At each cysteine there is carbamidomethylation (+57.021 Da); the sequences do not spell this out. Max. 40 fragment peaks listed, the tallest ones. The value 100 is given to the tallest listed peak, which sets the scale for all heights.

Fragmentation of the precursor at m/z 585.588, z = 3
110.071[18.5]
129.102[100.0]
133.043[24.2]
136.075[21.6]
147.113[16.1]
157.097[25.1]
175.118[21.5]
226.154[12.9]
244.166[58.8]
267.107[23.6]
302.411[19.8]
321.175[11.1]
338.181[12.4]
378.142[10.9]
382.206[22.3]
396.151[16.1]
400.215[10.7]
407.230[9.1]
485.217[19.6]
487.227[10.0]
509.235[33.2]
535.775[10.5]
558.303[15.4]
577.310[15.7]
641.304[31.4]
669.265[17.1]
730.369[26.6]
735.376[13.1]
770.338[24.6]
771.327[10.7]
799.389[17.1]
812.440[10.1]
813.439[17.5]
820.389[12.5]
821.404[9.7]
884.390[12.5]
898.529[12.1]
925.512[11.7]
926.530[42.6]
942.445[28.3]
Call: HEEICTTNEGVM[+15.9949]YR
Certainty: 0.99
Lower-ranked matches: none
Cleavages seen: 9 of 13 | From protein: Fibronectin (FN1, P02751) | Taxon: Homo sapiens | Cleavage: one end was not made by the enzyme | Order not fixed by the main ion series: H1-E2, N8-E9, G10-V11
What each peak is: y(1) +R (175.118) | y(2) +Y (338.181) | y(3) +M[+15.9949] (485.217) | y(5) +GV (641.304) | y(7) +NE (884.390) | b(2) +HE (267.107) | b(3) +E (396.151) | b(4) +I (509.235) | b(5) +C (669.265) | y(5)-CH4SO (577.310) | y(7)-CH4SO (820.389) | b(3)-H2O (378.142) | H immonium (110.071) | C(cam) immonium (133.043) | Y immonium (136.075)

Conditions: organism=Homo sapiens. Sample conditions: material: synovial fluid; clinical group: knee osteoarthritis. Protein digestion was performed with trypsin. The mass spectrometer used was Q Exactive HF-X, with HCD as the fragmentation method.